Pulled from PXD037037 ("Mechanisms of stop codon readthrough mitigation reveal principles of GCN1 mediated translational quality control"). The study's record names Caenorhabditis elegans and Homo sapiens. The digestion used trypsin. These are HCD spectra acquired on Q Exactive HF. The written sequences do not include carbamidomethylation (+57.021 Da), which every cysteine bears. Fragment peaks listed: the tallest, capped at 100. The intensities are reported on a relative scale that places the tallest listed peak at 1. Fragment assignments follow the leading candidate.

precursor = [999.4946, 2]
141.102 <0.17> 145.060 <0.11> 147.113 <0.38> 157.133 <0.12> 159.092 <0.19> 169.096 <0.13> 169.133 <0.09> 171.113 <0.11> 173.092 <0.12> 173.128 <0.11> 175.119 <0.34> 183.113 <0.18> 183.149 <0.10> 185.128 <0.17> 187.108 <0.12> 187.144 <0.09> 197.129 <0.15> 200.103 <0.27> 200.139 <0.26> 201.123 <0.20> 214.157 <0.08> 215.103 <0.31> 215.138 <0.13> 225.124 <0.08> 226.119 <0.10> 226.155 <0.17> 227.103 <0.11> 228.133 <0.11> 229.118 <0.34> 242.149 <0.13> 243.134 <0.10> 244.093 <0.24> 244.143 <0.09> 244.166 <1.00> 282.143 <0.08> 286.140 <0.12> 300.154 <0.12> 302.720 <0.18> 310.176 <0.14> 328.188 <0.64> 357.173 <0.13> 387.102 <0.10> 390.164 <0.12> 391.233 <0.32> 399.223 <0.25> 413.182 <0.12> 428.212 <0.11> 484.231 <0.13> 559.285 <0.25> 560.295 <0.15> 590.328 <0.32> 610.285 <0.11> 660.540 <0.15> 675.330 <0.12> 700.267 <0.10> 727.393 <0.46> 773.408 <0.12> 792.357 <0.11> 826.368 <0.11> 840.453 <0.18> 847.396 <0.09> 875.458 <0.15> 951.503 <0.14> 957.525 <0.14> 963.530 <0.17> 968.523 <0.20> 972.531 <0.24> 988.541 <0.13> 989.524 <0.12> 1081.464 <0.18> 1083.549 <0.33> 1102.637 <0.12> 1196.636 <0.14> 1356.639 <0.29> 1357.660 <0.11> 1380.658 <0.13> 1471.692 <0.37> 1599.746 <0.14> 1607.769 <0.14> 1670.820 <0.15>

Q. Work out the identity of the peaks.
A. 147.113 is y1, 244.166 is y2, 391.233 is y3, 590.328 is y5, 727.393 is y6, 968.523 is y8, 1083.549 is y9, 1196.636 is y10, 1471.692 is y12, 1599.746 is y13, 1670.820 is y14, 215.103 is b2, 328.188 is b3, 399.223 is b4, 1607.769 is b14, 226.155 is y2-18, 951.503 is y8-17, 310.176 is b3-18, 187.108 is a2, 300.154 is internal DLA, 428.212 is internal DLAQ, 484.231 is internal HAQF

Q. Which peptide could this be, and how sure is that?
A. VDLAQDCIDQLHAQFPK
P(correct): 0.99
Runners-up: n/a

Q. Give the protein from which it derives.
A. ER membrane protein complex subunit 2 (emc-2, O76630, Caenorhabditis elegans), residues 68 to 84.

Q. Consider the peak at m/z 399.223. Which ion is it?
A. Ion: b4. m/z: 399.223. Corresponds to the first 4 residues (VDLA), charge 1+.

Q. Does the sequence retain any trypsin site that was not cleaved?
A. No.

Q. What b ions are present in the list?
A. b2, b3, b4 and b14.